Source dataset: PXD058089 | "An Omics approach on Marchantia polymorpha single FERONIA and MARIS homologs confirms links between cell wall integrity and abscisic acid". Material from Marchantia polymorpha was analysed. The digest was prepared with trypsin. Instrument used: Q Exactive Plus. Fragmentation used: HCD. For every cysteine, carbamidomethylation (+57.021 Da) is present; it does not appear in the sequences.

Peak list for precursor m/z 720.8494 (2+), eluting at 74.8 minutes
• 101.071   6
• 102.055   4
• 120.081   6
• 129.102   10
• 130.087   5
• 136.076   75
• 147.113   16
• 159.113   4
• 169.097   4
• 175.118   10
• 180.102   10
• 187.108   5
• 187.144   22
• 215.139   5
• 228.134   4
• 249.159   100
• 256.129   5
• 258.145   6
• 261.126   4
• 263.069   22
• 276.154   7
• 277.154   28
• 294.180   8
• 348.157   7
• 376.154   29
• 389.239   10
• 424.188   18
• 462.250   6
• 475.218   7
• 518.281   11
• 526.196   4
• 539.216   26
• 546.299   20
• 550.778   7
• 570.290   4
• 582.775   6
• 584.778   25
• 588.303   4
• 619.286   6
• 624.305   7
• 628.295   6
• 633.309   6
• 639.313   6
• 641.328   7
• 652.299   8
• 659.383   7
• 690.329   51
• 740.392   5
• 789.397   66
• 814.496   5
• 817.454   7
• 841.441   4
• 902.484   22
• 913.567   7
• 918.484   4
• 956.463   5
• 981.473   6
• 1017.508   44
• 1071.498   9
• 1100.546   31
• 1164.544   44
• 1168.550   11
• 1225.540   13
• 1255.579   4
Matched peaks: 147.113 [y_1] | 276.154 [y_2] | 389.239 [y_3] | 518.281 [y_4] | 633.309 [y_5] | 690.329 [y_6] | 789.397 [y_7] | 902.484 [y_8] | 1017.508 [y_9] | 1164.544 [y_10] | 582.775 [y_10++] | 639.313 [y_11++] | 277.154 [b_2] | 424.188 [b_3] | 539.216 [b_4] | 652.299 [b_5] | 129.102 [y_1-H2O] | 130.087 [y_1-NH3] | 258.145 [y_2-H2O] | 1100.546 [y_10-CH4SO] | 550.778 [y_10-CH4SO++] | 475.218 [b_4-CH4SO] | 588.303 [b_5-CH4SO] | 249.159 [a_2] | 624.305 [a_5] | 261.126 [internal IM(ox)] | 263.069 [internal M(ox)D] | 376.154 [internal IM(ox)D] | 102.055 [imm(E)] | 136.076 [imm(Y)]
Likeliest peptide: YIM(ox)DIVGDELEK
Reliability: 99%
PTMs: oxidation on M3
Formula: C63H101N13O23S
Monoisotopic mass: 1439.6854 Da
Precursor error: -0.8 ppm
Stretches of unproven order: none